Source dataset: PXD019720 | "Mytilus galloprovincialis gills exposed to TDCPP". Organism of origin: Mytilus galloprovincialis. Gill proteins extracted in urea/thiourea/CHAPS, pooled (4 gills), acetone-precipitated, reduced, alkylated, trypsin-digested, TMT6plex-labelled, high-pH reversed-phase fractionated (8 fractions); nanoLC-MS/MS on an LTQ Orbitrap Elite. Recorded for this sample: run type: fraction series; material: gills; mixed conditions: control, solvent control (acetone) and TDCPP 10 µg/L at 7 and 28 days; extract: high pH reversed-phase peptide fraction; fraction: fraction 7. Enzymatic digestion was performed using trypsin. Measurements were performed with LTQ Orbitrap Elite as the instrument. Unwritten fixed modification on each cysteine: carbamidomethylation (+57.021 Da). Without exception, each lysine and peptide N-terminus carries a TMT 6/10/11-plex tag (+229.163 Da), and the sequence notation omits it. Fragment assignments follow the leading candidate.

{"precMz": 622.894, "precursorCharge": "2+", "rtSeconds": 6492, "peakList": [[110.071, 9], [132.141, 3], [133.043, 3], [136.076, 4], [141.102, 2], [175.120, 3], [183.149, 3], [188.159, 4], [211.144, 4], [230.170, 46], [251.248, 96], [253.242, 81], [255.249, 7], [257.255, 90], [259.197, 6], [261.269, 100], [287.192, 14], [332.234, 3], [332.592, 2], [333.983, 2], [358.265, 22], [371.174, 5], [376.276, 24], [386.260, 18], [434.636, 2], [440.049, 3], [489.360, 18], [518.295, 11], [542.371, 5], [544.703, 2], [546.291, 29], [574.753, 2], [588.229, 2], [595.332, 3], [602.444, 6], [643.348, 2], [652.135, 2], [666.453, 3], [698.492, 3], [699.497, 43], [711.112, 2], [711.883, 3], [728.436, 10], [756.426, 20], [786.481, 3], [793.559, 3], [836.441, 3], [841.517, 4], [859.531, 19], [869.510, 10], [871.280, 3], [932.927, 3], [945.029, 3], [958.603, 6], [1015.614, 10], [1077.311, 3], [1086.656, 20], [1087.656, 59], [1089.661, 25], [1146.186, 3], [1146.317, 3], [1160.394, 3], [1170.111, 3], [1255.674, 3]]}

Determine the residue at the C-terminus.
Lysine, i.e. K.

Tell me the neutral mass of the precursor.
It is 1243.773 Da, since (m/z − 1.00728) × 2 gives that value.

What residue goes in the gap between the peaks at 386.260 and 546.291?
Taking the difference yields 160.031, in agreement with cysteine (C) with carbamidomethylation, residue mass 160.031.

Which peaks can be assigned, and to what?
y1 +K 376.28; y2 +L 489.36; y3 +L 602.44; y4 +P 699.50; y5 +C 859.53; y6 +V 958.60; b1 +G 287.19; b2 +V 386.26; b3 +C 546.29; b4 +P 643.35; b5 +L 756.43; b6 +L 869.51; a1 259.20; a2 358.27; a3 518.30; a5 728.44; a6 841.52; CPL internal 371.17; C(cam) immonium 133.04; intact tag 230.17

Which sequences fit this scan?
GVCPLLK (confident, 99%)

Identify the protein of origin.
Bifunctional polynucleotide phosphatase/kinase (MGAL_10B068040, A0A8B6GZQ1), residues 40 to 46.

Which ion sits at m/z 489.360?
You are looking at y2 at m/z 489.360, which corresponds to the last 2 residues (LK), charge 1+.

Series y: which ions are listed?
y1, y2, y3, y4, y5 and y6.